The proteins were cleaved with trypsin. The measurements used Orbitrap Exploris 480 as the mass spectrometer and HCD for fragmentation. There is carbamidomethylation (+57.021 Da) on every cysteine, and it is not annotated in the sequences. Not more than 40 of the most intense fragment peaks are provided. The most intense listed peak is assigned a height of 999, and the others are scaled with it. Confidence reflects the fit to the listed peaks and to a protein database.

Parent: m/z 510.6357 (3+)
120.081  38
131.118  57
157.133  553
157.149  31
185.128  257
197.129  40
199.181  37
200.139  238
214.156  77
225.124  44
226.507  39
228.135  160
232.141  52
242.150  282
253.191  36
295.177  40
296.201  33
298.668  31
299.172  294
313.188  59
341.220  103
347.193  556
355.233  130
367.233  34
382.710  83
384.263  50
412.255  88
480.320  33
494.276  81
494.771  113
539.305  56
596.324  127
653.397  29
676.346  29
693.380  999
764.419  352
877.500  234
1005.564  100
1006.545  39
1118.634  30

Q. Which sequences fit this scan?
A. ALNLLQLAPGGHLGR
Conf.: 99%

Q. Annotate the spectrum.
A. 232.141 = y2 +GR, 539.305 = y5 +GHL, 596.324 = y6 +G, 298.668 = y6++, 693.380 = y7 +P, 347.193 = y7++, 764.419 = y8 +A, 382.710 = y8++, 877.500 = y9 +L, 1005.564 = y10 +Q, 1118.634 = y11 +L, 185.128 = b2 +AL, 299.172 = b3 +N, 412.255 = b4 +L, 653.397 = b6 +LQ, 676.346 = y7-NH3, 494.771 = y10-NH3++, 157.133 = a2, 384.263 = a4, 200.139 = internal LN-CO, 214.156 = internal LQ-CO, 228.135 = internal LN, 242.150 = internal LQ, 313.188 = internal QLA, 341.220 = internal LNL, 355.233 = internal LLQ

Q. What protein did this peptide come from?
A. 60S ribosomal protein L4B (RPL4B, A0ABP0D1H4, Sporothrix eucalyptigena), residues 237 to 251; it is shared, with other genes numbering 1.

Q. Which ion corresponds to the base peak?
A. m/z 693.380 is assigned as y7, that is, the last 7 residues (PGGHLGR), charge 1+.

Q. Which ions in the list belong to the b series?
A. b2, b3, b4 and b6.